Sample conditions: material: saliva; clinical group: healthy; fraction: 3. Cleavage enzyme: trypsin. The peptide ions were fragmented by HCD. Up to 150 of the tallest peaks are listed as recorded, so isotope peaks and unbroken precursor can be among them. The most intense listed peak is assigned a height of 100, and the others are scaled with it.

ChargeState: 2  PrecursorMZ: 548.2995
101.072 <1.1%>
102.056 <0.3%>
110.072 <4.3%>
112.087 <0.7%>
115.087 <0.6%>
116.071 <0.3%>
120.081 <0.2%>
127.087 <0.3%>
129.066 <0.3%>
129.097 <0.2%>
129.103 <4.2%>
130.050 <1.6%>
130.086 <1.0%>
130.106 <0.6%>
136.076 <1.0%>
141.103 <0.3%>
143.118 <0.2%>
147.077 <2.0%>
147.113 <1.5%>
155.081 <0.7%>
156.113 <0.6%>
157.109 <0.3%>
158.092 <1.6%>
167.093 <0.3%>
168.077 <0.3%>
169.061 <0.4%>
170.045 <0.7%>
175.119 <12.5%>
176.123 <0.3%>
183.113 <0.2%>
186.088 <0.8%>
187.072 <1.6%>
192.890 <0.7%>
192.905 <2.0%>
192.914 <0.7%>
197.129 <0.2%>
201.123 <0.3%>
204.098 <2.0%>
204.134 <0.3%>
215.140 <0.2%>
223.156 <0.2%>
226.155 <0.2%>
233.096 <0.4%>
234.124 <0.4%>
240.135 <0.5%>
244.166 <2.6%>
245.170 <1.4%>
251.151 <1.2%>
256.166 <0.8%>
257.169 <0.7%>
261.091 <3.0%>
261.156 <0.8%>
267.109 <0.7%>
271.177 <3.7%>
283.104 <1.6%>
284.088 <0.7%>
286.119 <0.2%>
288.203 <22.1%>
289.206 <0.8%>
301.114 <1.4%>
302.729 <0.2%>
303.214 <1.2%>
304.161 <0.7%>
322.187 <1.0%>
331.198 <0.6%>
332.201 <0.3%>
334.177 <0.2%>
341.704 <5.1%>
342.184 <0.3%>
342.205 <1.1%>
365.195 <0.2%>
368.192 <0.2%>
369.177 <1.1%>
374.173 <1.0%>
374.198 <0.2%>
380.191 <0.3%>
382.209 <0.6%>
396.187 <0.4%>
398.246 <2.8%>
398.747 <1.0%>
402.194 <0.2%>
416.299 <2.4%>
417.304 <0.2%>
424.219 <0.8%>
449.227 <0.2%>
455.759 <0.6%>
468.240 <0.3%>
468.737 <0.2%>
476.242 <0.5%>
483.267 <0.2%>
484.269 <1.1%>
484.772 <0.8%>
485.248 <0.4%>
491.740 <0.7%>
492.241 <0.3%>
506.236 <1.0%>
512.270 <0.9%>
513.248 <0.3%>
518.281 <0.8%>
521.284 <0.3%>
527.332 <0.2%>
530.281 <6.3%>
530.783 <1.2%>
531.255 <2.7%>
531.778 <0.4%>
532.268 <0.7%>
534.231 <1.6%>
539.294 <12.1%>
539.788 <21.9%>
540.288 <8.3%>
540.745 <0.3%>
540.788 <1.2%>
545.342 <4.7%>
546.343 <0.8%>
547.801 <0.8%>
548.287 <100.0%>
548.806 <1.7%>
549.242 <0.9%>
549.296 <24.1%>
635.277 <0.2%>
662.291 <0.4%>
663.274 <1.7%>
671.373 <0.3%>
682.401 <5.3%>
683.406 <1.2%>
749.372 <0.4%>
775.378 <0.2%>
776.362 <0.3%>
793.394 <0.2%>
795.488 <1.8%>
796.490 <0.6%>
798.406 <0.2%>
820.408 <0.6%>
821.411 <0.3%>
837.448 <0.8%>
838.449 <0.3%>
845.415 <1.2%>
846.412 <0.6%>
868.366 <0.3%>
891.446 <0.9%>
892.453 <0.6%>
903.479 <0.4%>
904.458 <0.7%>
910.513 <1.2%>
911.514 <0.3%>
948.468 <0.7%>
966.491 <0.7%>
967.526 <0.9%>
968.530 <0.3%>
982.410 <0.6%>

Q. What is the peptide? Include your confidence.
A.
1. QGDIHELKR (confidence 0.99)

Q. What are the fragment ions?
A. 175.119 y1 +R, 303.214 y2 +K, 416.299 y3 +L, 545.342 y4 +E, 682.401 y5 +H, 341.704 y5++, 795.488 y6 +I, 398.246 y6++, 910.513 y7 +D, 455.759 y7++, 967.526 y8 +G, 484.269 y8++, 186.088 b2 +QG, 301.114 b3 +D, 157.109 y1-H2O, 527.332 y4-H2O, 168.077 b2-H2O, 169.061 b2-NH3, 283.104 b3-H2O, 284.088 b3-NH3, 396.187 b4-H2O, 534.231 b5-NH3, 662.291 b6-H2O, 663.274 b6-NH3, 775.378 b7-H2O, 776.362 b7-NH3, 904.458 b8-NH3, 101.072 a1, 158.092 a2, 539.294 parent-H2O++, 539.788 parent-NH3++, 223.156 int(IH-CO), 251.151 int(IH), 267.109 int(HE), 380.191 int(IHE), 102.056 imm(E), 110.072 imm(H), 112.087 imm(R-NH3), 176.123 y1 M+1, 342.205 y5++ M+1, 398.747 y6++ M+1, 417.304 y3 M+1, 484.772 y8++ M+1, 540.288 parent-NH3++ M+1, 540.788 parent-NH3++ M+2, 546.343 y4 M+1, 683.406 y5 M+1, 796.490 y6 M+1, 911.514 y7 M+1, 968.530 y8 M+1

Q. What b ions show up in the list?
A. b2 and b3.